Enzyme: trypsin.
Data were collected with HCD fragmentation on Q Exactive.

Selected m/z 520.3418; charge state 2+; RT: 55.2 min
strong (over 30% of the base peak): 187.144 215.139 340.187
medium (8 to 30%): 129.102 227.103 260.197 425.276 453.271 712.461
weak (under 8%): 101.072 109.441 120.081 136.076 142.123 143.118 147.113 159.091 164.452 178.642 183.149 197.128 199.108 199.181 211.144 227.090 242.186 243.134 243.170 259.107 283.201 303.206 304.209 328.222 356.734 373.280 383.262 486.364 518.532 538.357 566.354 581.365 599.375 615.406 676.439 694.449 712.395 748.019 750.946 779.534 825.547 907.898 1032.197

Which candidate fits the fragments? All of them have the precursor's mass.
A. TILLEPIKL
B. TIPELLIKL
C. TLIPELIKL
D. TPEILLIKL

Selected: C, TLIPELIKL. b and y ions that find a matching peak: 8 for A, 5 for B, 10 for C and 4 for D.

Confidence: very strong
Labelled peaks:
183.149: internal IP-CO
187.144: a2
197.128: b2-H2O
199.108: internal PE-CO
211.144: internal IP
215.139: b2
227.103: internal PE
242.186: y2-H2O
243.134: internal EL
243.170: y2-NH3
260.197: y2
328.222: b3
340.187: internal IPE
356.734: y6²⁺
373.280: y3
425.276: b4
453.271: internal LIPE
486.364: y4
581.365: internal PELIK
615.406: y5
694.449: y6-H2O
712.461: y6
825.547: y7